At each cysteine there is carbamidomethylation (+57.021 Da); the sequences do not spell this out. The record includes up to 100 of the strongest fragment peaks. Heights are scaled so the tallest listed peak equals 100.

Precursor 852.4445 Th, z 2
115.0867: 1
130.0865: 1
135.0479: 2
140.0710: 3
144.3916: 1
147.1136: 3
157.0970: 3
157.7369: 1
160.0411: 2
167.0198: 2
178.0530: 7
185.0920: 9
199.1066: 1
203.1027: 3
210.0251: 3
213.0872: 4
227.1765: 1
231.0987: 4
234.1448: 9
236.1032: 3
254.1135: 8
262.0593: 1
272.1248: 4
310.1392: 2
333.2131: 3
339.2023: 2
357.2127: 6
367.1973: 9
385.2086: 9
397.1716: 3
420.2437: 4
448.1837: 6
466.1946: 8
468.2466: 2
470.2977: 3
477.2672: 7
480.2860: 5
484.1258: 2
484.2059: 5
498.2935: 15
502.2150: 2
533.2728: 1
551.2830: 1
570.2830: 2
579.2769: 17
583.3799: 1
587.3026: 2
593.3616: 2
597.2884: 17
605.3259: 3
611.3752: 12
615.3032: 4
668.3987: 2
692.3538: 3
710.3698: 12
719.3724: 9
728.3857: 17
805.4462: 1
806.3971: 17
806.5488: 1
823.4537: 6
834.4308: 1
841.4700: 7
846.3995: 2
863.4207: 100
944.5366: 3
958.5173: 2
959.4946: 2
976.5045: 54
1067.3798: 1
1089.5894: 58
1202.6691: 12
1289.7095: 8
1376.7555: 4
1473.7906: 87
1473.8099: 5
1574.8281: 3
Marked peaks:
| m/z | ion |
|---|---|
| 147.1136 | y1+ +K |
| 234.1448 | y2+ +S |
| 333.2131 | y3+ +V |
| 420.2437 | y4+ +S |
| 477.2672 | y5+ +G |
| 605.3259 | y6+ +Q |
| 719.3724 | y7+ +N |
| 806.3971 | y8+ +S |
| 863.4207 | y9+ +G |
| 976.5045 | y10+ +L |
| 1089.5894 | y11+ +L |
| 1202.6691 | y12+ +I |
| 1289.7095 | y13+ +S |
| 1376.7555 | y14+ +S |
| 1473.7906 | y15+ +P |
| 1574.8281 | y16+ +T |
| 231.0987 | b2+ +ET |
| 502.2150 | b5+ +PSS |
| 615.3032 | b6+ +I |
| 728.3857 | b7+ +L |
| 841.4700 | b8+ +L |
| 130.0865 | y1-NH3+ |
| 846.3995 | y9-NH3+ |
| 959.4946 | y10-NH3+ |
| 213.0872 | b2-H2O+ |
| 310.1392 | b3-H2O+ |
| 397.1716 | b4-H2O+ |
| 484.2059 | b5-H2O+ |
| 597.2884 | b6-H2O+ |
| 710.3698 | b7-H2O+ |
| 823.4537 | b8-H2O+ |
| 203.1027 | a2+ |
| 587.3026 | a6+ |
| 157.0970 | int. PS-CO |
| 185.0920 | int. PS |
| 199.1066 | int. TP |
| 227.1765 | int. IL |
| 254.1135 | int. PSS-H2O |
| 272.1248 | int. PSS |
| 385.2086 | int. PSSI |
| 498.2935 | int. PSSIL |
| 611.3752 | int. PSSILL |
Ranked matches:
1. ETPSSILLGSNQGSVSK - high, 99%
Modified residues: none | Matched intensity: 83% | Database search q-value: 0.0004 | Measured neutral mass: 1702.874 Da

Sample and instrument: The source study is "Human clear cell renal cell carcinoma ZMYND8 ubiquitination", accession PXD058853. Biological source: Homo sapiens. The study asks how the ubiquitin ligase adaptor SPOP modifies ZMYND8 in clear cell renal cell carcinoma and drives mTOR inhibitor resistance. For this dataset, tagged ZMYND8 was co-expressed with ubiquitin and SPOP in 293T cells and immunopurified (anti-HA or anti-Flag) to map ubiquitination sites. Sample conditions: strain: HEK293T; material: cell lysate immunoprecipitate; genotype: overexpression of tagged ZMYND8, ubiquitin and SPOP. The enzyme used for digestion was trypsin. The experiment used LTQ Orbitrap Elite as its mass spectrometer. Charge deconvolution was applied to those fragments whose charge was readable.